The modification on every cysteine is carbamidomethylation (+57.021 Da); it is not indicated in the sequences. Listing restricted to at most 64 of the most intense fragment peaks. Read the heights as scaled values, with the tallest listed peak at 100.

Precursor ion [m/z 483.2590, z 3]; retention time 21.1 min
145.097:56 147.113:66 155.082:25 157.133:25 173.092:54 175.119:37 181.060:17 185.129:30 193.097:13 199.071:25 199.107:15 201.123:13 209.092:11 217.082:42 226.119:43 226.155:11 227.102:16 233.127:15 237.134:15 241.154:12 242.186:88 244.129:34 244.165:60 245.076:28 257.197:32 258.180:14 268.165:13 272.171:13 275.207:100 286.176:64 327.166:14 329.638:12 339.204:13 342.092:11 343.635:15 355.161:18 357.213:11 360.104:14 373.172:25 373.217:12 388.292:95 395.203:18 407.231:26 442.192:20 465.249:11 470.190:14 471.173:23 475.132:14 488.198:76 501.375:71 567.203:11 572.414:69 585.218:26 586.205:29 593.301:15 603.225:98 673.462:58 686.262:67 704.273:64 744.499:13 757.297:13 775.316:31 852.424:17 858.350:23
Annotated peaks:
147.113,y1
275.207,y2
388.292,y3
501.375,y4
572.414,y5
673.462,y6
744.499,y7
244.129,b2
373.172,b3
488.198,b4
603.225,b5
704.273,b6
775.316,b7
257.197,y2-18
258.180,y2-17
226.119,b2-18
227.102,b2-17
355.161,b3-18
470.190,b4-18
471.173,b4-17
585.218,b5-18
686.262,b6-18
343.635,b6-18^2+
757.297,b7-18
858.350,b8-18
145.097,int TA-28
155.082,int TA-18
157.133,int AI-28
173.092,int TA
185.129,int AI
199.071,int DT-18
217.082,int DT
242.186,int LK
245.076,int DE
268.165,int TAI-18
286.176,int TAI
342.092,int DED-18
357.213,int ATAI
360.104,int DED
475.132,int DEDD
Candidate peptides:
  KDEDDTATAILKK, 99%
PTMs: none
Elemental formula: C61H106N16O24
Precursor error: -1.0 ppm
Matched intensity: 79%
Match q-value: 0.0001
Source protein: Cell division control protein 48 (MMYC01_207717, A0A175VYV0)
Species: Madurella mycetomatis

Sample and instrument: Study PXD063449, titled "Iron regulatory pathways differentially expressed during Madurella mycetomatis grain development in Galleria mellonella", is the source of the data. Species of origin: Madurella mycetomatis. Conditions of this sample: strain: MM55; material: mycelia; treatment: iron limitation; time: 7 days; medium: iron-deplete yeast nitrogen base with glucose and glutamine, pH 6.5; extract: SDS lysate, FASP tryptic digest. The proteins underwent trypsin digestion. These are HCD spectra acquired on Q Exactive.